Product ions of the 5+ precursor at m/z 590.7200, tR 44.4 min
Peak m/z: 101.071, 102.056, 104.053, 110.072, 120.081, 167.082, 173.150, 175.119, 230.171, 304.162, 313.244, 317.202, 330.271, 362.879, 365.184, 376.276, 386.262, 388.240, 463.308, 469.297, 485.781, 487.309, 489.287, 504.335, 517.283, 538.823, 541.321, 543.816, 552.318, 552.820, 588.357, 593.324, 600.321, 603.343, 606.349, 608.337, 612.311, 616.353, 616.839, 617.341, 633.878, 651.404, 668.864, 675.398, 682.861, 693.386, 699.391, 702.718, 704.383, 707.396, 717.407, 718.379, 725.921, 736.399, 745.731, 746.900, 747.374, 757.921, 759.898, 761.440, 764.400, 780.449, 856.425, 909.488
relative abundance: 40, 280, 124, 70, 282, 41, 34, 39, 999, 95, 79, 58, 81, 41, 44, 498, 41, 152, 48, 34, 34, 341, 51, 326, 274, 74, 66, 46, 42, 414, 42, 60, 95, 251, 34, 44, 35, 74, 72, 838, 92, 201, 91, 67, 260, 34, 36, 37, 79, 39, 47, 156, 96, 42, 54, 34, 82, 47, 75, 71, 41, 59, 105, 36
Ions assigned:
376.276 → y1 +K[TMT6plex]
504.335 → y2 +Q
651.404 → y3 +F
780.449 → y4 +E
909.488 → y5 +E
633.878 → y6++ +K[TMT6plex]
707.396 → y7++ +M[Oxidation]
757.921 → y8++ +T
317.202 → b1 +[TMT6plex]-S
388.240 → b2 +A
517.283 → b3 +E
747.374 → b5 +TE
552.820 → b6++ +K[TMT6plex]
617.341 → b7++ +E
682.861 → b8++ +M
718.379 → b9++ +A
487.309 → y2-NH3
675.398 → y7-CH4SO++
725.921 → y8-CH4SO++
600.321 → b4-H2O
543.816 → b6-H2O++
608.337 → b7-H2O++
759.898 → b10-H2O++
489.287 → a3
588.357 → internal TEK[TMT6plex]
606.349 → internal TM[Oxidation]K[TMT6plex]
616.353 → internal EK[TMT6plex]E
101.071 → imm(Q)
102.056 → imm(E)
104.053 → imm(M)
120.081 → imm(F)
230.171 → intact tag
Putative peptide: [TMT6plex]-SAETEK[TMT6plex]EMATM[Oxidation]K[TMT6plex]EEFQK[TMT6plex] (confidence 0.99)
Theoretical neutral mass: 2948.5646 Da; Precursor error: -0.3 ppm; Intensity explained: 76%; Cleavages seen: 15 of 16; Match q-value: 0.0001; Precursor neutral mass: 2948.564 Da; Order not shown by the fragments: T4-E5

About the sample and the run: Sampled organism(s): Mus musculus. Experimental condition: material: skeletal muscle. Peptides were generated by digestion with trypsin. Mass spectrometer used: Q Exactive HF.